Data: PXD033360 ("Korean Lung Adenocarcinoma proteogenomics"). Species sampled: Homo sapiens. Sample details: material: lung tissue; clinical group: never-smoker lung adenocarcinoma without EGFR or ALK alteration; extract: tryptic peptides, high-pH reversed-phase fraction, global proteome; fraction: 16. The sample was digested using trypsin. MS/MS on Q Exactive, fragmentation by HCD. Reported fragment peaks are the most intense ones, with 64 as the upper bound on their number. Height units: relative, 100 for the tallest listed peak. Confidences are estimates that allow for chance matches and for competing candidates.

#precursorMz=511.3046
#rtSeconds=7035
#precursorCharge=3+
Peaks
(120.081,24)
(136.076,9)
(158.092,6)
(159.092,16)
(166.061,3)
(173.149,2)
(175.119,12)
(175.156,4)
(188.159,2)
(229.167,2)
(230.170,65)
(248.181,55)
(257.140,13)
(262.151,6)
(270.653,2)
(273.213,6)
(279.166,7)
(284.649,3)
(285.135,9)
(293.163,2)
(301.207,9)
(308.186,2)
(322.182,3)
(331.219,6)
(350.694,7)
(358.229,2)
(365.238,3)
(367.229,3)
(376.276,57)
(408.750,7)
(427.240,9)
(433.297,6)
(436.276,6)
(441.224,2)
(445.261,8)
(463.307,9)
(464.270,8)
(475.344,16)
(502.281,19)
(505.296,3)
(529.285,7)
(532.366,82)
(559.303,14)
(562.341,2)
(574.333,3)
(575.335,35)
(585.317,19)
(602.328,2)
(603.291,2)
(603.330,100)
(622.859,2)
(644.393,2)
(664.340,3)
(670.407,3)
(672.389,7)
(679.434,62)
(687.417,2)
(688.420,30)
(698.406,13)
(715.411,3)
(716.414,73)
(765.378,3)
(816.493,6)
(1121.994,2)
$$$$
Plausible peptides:
1) (+229.16)-TNGTIHFGVK(+229.16) (confidence 0.99)
Mods: a TMT 6/10/11-plex tag on the N-terminus and a TMT 6/10/11-plex tag on K10
Mass error: -0.3 ppm
Bonds covered: 9 of 9
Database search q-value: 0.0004
Measured neutral mass: 1530.892 Da
Fragment matches:
603.330	b4
532.366	y3
716.414	b5
230.170	cleaved tag
679.434	y4
376.276	y1
575.335	a4
688.420	a5
120.081	Imm-F
502.281	b3
585.317	b4-18
475.344	y2
698.406	b5-18
257.140	int. HF-28
427.240	b6^2
285.135	int. HF
445.261	b2
408.750	y5^2
529.285	b8^2
331.219	b1
816.493	y5
505.296	precursor-18^3
441.224	int. HFGV